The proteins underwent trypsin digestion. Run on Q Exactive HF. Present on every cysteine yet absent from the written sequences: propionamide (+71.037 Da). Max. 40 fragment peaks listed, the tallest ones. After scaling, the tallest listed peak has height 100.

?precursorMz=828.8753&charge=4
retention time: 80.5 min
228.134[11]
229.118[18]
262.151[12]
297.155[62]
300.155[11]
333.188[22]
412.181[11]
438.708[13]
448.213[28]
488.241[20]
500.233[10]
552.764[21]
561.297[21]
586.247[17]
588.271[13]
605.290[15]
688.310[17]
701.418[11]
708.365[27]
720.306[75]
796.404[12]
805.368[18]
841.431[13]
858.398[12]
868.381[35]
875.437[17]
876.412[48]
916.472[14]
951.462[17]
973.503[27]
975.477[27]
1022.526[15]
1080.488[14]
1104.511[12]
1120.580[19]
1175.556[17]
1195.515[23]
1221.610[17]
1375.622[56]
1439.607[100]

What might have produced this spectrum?
FTEQVEAAVEALSSDPAQPM(+15.99)DENEFIDASR
Chance of being right: 99%

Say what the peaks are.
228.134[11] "internal QV"
229.118[18] "internal VE"
262.151[12] "y_2"
297.155[62] "internal PAQ"
300.155[11] "internal VEA"
333.188[22] "y_3"
412.181[11] "internal DPAQ"
438.708[13] "?"
448.213[28] "y_4"
488.241[20] "?"
500.233[10] "?"
552.764[21] "?"
561.297[21] "y_5"
586.247[17] "?"
588.271[13] "b_5-NH3"
605.290[15] "b_5"
688.310[17] "y_12-CH4SO 2+"
701.418[11] "?"
708.365[27] "y_6"
720.306[75] "y_12 2+"
796.404[12] "?"
805.368[18] "b_7"
841.431[13] "?"
858.398[12] "b_8-H2O"
868.381[35] "y_15 2+"
875.437[17] "?"
876.412[48] "b_8"
916.472[14] "?"
951.462[17] "y_8"
973.503[27] "?"
975.477[27] "b_9"
1022.526[15] "?"
1080.488[14] "y_9"
1104.511[12] "b_10"
1120.580[19] "?"
1175.556[17] "b_11"
1195.515[23] "y_10"
1221.610[17] "?"
1375.622[56] "?"
1439.607[100] "y_12"

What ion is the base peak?
The peak at m/z 1439.607 is assigned to y_12, which represents the last 12 residues (PMDENEFIDASR), charge 1+.

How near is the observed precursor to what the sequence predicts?
The theoretical value, m/z 828.8767, yields a relative error of -1.7 ppm.

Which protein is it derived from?
Catenin alpha-1 (CTNNA1, Q3MHM6), residues 587 to 616.